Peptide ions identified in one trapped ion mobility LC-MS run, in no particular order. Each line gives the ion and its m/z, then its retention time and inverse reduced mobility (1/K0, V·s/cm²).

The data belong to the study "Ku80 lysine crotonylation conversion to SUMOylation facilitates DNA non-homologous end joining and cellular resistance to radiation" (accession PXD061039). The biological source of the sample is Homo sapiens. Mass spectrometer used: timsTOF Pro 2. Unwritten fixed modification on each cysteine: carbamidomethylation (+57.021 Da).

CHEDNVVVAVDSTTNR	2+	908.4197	16.3	1.102
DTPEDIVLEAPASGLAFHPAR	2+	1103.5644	64.8	1.275
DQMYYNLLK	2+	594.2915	44.7	0.934
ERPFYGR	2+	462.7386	5.4	0.814
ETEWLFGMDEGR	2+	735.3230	58.2	0.997
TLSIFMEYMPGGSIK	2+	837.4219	73.5	1.089
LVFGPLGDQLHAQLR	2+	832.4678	53.2	1.152
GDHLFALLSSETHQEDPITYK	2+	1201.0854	52.9	1.354
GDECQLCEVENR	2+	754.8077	14.0	0.988
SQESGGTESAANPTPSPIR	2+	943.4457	13.4	1.087
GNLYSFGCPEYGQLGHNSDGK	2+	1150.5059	36.7	1.241
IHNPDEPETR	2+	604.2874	2.0	0.885
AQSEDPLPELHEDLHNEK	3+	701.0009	26.0	0.888
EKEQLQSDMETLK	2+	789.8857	16.6	1.065
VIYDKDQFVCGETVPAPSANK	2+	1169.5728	33.0	1.263
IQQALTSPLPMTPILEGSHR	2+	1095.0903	57.7	1.291
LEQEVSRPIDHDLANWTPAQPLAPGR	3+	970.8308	47.2	1.026
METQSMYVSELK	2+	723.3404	30.0	1.019
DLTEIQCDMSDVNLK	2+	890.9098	55.3	1.111
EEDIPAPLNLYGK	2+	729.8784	51.5	1.012
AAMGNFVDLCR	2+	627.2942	37.9	0.936
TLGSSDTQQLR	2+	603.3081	9.0	0.922
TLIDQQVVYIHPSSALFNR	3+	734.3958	59.1	0.982
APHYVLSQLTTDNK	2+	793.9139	23.9	1.074
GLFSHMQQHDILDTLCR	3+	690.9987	49.1	0.941
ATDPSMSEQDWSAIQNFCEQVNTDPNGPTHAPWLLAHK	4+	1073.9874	72.5	1.121
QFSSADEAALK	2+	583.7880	14.2	0.907
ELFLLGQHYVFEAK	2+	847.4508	59.9	1.150
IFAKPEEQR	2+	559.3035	6.0	0.920
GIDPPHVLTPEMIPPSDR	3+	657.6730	48.6	0.862
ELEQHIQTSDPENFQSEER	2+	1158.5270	22.8	1.266
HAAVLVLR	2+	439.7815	12.4	0.833
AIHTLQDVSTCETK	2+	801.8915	12.7	1.060
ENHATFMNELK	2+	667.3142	18.8	0.981
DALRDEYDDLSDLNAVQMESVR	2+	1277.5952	62.0	1.291
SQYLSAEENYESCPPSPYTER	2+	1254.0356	35.1	1.287
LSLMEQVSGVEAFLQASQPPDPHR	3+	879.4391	79.5	0.963
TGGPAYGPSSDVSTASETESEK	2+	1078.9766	16.7	1.182
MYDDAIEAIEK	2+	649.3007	38.9	0.957
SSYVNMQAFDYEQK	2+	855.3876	39.6	1.081
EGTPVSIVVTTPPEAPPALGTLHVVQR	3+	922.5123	65.9	1.043
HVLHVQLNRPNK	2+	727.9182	6.3	1.045
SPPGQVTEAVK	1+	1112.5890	9.0	1.014
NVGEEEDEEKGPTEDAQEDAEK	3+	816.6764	9.2	0.915
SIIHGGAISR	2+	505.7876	7.5	0.869
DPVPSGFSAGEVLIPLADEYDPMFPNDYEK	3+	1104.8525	86.4	1.090
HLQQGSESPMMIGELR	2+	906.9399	31.9	1.128
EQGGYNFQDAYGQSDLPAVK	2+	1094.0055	45.6	1.245
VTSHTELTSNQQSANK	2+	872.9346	1.8	1.084
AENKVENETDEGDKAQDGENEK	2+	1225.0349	5.3	1.186
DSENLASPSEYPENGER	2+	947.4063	20.3	1.108
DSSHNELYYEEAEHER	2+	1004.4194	12.4	1.145
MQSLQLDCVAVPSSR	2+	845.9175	43.0	1.079
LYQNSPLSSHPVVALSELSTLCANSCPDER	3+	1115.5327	64.4	1.074
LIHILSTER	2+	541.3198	19.6	0.898
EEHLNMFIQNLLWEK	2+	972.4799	76.3	1.170
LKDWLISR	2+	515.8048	26.5	0.874
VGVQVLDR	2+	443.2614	18.2	0.804
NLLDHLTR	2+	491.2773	24.8	0.856
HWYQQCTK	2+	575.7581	0.6	0.886
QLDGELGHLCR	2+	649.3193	19.1	0.995
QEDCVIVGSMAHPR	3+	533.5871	18.8	0.860
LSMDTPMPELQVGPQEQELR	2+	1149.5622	60.6	1.261
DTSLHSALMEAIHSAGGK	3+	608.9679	47.2	0.897
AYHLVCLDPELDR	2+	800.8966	41.1	1.065
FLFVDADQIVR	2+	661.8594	63.5	0.973
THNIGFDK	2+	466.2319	4.4	0.809